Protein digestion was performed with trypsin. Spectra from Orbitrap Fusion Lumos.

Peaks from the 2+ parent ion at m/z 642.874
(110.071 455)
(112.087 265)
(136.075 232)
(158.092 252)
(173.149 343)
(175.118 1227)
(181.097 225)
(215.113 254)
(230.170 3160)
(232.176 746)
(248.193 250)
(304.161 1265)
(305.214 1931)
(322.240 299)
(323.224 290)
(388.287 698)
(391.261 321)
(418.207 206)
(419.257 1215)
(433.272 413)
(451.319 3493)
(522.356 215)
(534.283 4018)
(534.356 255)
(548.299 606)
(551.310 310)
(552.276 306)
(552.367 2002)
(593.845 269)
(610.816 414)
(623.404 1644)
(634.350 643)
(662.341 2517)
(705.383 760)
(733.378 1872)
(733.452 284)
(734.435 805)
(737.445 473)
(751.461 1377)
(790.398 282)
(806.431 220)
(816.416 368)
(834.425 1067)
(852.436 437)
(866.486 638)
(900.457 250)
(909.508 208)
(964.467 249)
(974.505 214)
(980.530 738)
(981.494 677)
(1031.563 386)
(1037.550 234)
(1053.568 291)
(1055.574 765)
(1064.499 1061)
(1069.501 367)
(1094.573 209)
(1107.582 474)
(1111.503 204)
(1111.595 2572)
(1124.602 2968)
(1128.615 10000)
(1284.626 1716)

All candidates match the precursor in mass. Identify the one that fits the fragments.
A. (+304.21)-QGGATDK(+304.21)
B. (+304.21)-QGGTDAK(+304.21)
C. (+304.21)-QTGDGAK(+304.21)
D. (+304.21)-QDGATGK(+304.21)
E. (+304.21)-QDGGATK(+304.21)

Candidate E.

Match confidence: 0.99
Peak assignments: 451.319 y1, 662.341 b4, 552.367 y2, 305.214 tag ion, 733.378 b5, 623.404 y3, 834.425 b6, 705.383 a5, 634.350 a4, 548.299 b2, 737.445 y5, 433.272 b1, 816.416 b6-H2O, 534.356 y2-H2O, 806.431 a6